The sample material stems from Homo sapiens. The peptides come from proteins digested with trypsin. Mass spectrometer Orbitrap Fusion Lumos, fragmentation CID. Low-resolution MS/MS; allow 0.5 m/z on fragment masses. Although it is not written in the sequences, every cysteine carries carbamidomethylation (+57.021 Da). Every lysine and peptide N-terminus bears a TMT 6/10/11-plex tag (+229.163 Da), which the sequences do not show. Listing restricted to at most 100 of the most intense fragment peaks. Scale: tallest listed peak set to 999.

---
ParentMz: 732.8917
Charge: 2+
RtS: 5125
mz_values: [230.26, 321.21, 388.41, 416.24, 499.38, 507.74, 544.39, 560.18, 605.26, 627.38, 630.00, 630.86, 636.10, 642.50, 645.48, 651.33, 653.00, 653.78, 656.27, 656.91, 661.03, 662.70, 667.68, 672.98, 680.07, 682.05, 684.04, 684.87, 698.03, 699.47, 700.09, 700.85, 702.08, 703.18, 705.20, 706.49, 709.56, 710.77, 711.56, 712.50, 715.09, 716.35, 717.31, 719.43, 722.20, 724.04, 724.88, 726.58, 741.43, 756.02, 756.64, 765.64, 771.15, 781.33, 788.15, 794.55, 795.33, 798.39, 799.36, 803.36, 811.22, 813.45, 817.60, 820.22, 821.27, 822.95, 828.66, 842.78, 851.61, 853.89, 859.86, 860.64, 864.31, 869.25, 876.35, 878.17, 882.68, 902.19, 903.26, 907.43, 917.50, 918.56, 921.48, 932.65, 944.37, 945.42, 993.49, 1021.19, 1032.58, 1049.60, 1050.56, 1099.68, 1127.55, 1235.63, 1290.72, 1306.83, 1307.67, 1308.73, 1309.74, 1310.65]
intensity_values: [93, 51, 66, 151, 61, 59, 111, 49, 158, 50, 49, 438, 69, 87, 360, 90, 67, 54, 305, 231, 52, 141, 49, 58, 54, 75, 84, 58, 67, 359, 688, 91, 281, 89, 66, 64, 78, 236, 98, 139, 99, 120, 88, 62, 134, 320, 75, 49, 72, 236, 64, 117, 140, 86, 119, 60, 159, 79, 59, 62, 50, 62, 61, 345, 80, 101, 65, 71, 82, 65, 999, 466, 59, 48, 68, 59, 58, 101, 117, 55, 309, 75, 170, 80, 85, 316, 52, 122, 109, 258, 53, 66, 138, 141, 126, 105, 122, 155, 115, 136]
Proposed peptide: WQTGTNPLYR [99%]
PTMs: only the fixed ones; Monoisotopic mass: 1463.7724 Da; Mass error: -2.4 ppm; Bonds covered: 6 of 9; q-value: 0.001; From protein: Integrin beta-6 (ITGB6, P18564); Location: 754-763; Taxon: Homo sapiens; Residues whose order the peaks leave open: G4-N6, P7-L8
Marked peaks:
- 820.22: y7
- 921.48: y8
- 1049.60: y9
- 416.24: b1
- 544.39: b2
- 645.48: b3
- 917.50: b6
- 1127.55: b8
- 1290.72: b9
- 321.21: y2-17
- 1032.58: y9-17
- 627.38: b3-18
- 388.41: a1
- 1099.68: a8
- 724.04: prec-18(2+)
- 821.27: y7 13C
- 918.56: b6 13C
- 1050.56: y9 13C